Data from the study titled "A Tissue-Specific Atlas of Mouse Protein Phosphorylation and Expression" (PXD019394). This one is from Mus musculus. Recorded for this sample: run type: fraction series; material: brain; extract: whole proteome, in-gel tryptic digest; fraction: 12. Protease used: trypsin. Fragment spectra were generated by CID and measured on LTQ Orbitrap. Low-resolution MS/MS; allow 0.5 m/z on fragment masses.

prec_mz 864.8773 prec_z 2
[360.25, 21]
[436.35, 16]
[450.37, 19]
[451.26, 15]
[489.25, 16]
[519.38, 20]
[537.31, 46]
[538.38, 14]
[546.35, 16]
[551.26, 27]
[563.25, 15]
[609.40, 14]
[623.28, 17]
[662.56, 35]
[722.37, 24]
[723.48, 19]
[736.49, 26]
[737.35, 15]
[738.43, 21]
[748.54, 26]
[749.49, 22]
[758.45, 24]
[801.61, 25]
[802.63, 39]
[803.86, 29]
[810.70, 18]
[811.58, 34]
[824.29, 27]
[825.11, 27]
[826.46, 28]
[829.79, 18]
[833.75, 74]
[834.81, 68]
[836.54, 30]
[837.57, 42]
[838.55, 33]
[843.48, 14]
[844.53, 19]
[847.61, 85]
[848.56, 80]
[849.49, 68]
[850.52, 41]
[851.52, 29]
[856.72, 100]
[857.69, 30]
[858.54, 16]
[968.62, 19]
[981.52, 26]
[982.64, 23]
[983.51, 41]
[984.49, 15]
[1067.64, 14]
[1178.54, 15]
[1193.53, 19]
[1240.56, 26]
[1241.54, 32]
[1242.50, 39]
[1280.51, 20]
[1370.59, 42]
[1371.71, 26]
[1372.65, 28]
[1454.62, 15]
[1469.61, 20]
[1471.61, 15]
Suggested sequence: M[Oxidation]IVEC[Carbamidomethyl]VMNNATC[Propionamide]TR (possible, 60%)
Ions assigned:
  450.37 y3
  551.26 y4
  736.49 y6
  981.52 y8
  1240.56 y10
  360.25 b3
  489.25 b4
  748.54 b6
  1178.54 b10
  856.72 precursor-NH3^2
  737.35 y6 isotope